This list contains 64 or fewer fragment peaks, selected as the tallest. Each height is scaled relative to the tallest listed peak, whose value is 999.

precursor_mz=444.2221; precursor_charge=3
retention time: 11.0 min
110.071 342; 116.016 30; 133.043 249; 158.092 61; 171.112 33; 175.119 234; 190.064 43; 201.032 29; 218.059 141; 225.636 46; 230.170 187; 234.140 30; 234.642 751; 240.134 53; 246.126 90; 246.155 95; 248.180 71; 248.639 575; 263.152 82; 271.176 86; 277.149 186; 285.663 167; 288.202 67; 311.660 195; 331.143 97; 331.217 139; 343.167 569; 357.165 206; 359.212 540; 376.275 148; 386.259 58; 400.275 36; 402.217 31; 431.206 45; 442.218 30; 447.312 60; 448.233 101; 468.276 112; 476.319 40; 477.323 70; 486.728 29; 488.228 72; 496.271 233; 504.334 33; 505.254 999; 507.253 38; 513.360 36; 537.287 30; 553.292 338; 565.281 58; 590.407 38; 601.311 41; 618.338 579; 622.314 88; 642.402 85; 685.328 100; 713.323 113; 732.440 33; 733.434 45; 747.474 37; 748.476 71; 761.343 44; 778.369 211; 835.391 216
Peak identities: 175.12 -> y1; 288.20 -> y2; 448.23 -> y3; 505.25 -> y4; 618.34 -> y5; 778.37 -> y6; 835.39 -> y7; 486.73 -> y8^2; 359.21 -> b1; 496.27 -> b2; 248.64 -> b2^2; 553.29 -> b3; 277.15 -> b3^2; 713.32 -> b4; 357.17 -> b4^2; 442.22 -> b6^2; 158.09 -> y1-NH3; 271.18 -> y2-NH3; 431.21 -> y3-NH3; 488.23 -> y4-NH3; 601.31 -> y5-NH3; 761.34 -> y6-NH3; 331.22 -> a1; 468.28 -> a2; 685.33 -> a4; 171.11 -> internal LG; 190.06 -> internal GC[Carbamidomethyl]-CO; 218.06 -> internal GC[Carbamidomethyl]; 331.14 -> internal GC[Carbamidomethyl]L; 110.07 -> immonium H; 133.04 -> immonium C(cam); 230.17 -> tag ion
Best hit: [TMT6plex]-EHGC[Carbamidomethyl]LGC[Carbamidomethyl]LR
Reliability: 99%
Competing matches: none
Elemental formula: C51[13C]4H92N17[15N]O16S2 | Error: -3.0 ppm | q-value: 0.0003 | Species: Chaetomium thermophilum | Measured neutral mass: 1329.644 Da | Order not shown by the fragments: none

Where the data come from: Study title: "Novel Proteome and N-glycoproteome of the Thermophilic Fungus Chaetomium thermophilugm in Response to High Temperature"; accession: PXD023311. The sample originates from Thermochaetoides thermophila. Conditions of this sample: strain: CGMCC 3.17990; material: mycelium; medium: CCM medium; time: 3 days growth; temperature: 30, 50 and 55 °C mixed in one TMT set; fraction: 18. The digestion used trypsin. Setup: Q Exactive Plus, HCD.